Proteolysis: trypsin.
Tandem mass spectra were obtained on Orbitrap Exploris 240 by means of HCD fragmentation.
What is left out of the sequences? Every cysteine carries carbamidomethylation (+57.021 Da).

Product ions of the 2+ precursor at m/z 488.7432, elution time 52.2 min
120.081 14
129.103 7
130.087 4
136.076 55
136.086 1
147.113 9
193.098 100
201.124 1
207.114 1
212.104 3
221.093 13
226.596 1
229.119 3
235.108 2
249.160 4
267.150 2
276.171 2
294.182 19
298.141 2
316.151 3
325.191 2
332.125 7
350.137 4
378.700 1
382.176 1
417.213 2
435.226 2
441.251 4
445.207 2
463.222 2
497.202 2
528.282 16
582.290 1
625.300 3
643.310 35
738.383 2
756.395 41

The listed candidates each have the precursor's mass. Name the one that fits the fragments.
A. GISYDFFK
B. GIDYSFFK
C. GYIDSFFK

Final answer: C, GYIDSFFK.

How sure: 0.99
Peaks accounted for: 120.081 F immonium, 129.103 y1-H2O+, 130.087 y1-NH3+, 136.076 Y immonium, 147.113 y1+, 193.098 a2+, 201.124 internal-ID-CO, 207.114 internal-SF-CO, 221.093 b2+, 229.119 internal-ID, 235.108 internal-SF, 276.171 y2-H2O+, 294.182 y2+, 298.141 internal-IDS-H2O, 316.151 internal-IDS, 332.125 internal-DSF-H2O, 350.137 internal-DSF, 378.700 y6++, 382.176 internal-SFF, 441.251 y3+, 463.222 internal-IDSF, 497.202 internal-DSFF, 528.282 y4+, 625.300 y5-H2O+, 643.310 y5+, 738.383 y6-H2O+, 756.395 y6+